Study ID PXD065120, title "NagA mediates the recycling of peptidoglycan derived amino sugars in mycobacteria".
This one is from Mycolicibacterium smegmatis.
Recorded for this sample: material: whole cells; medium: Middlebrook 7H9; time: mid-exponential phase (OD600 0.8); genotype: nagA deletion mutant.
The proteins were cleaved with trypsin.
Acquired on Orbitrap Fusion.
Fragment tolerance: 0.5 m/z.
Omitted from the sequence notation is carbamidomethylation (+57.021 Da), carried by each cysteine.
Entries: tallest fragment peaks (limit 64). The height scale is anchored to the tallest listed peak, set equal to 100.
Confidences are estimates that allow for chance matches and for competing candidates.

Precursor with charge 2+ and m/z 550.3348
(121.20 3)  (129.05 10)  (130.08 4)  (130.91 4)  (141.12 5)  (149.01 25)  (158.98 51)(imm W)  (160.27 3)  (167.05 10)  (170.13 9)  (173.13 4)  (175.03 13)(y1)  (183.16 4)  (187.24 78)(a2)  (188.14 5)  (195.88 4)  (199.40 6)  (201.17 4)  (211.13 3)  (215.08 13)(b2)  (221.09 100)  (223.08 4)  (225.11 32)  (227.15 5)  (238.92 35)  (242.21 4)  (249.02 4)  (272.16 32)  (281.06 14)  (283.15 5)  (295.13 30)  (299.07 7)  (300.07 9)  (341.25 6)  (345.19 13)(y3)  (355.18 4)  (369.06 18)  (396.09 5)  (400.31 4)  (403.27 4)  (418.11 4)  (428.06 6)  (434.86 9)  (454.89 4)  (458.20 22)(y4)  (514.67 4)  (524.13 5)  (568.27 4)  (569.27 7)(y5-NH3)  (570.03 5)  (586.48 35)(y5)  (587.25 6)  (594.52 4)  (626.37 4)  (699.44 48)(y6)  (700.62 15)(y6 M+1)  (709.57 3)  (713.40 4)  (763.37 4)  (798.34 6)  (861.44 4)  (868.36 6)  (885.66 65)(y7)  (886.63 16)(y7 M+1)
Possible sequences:
1) TLWLQLGLR [99%]
PTMs: none
Molecular formula: C52H86N14O12
Theoretical neutral mass: 1098.6550 Da
Precursor error: +0.1 ppm
Share of listed intensity explained: 42%
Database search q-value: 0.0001
Species: Mycolicibacterium smegmatis
Measured neutral mass: 1098.655 Da